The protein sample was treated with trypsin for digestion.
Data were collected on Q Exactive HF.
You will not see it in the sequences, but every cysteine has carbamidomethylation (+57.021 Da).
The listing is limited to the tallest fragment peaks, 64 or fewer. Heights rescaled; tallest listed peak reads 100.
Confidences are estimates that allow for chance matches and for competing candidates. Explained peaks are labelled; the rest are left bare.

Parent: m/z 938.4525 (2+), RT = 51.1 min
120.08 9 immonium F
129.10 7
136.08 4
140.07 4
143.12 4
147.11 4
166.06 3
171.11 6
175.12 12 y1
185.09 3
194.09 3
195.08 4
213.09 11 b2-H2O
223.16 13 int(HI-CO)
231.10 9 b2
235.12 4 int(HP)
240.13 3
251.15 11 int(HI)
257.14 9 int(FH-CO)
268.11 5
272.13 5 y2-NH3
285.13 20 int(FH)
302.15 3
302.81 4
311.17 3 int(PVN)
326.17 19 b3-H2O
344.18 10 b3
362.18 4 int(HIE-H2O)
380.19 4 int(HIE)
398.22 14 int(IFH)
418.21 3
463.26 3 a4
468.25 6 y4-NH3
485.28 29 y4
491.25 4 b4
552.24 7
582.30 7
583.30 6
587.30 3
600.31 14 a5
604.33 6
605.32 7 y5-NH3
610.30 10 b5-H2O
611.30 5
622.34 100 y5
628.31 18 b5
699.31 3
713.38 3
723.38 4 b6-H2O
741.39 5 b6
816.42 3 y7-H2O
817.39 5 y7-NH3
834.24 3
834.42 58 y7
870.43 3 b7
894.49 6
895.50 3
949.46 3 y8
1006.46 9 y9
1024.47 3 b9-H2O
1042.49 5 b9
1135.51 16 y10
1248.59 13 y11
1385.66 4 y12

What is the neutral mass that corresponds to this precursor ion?
It is 1874.890 Da, since (m/z − 1.00728) × 2 gives that value.

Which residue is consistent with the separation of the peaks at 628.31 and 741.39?
The spacing comes out at 113.08. That corresponds to leucine or isoleucine (L/I), residue mass 113.08.

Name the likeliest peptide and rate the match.
  ETIFHIEGDPDHPVNR, secure, 99%

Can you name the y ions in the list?
y1, y4, y5, y7, y8, y9, y10, y11 and y12.

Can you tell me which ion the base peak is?
That's y5 at m/z 622.34, in other words the last 5 residues (HPVNR), charge 1+.

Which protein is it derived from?
Formate dehydrogenase-O, major subunit (fdoG, B4F0S4, Proteus mirabilis), residues 73 to 88.

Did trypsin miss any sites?
The peptide contains none.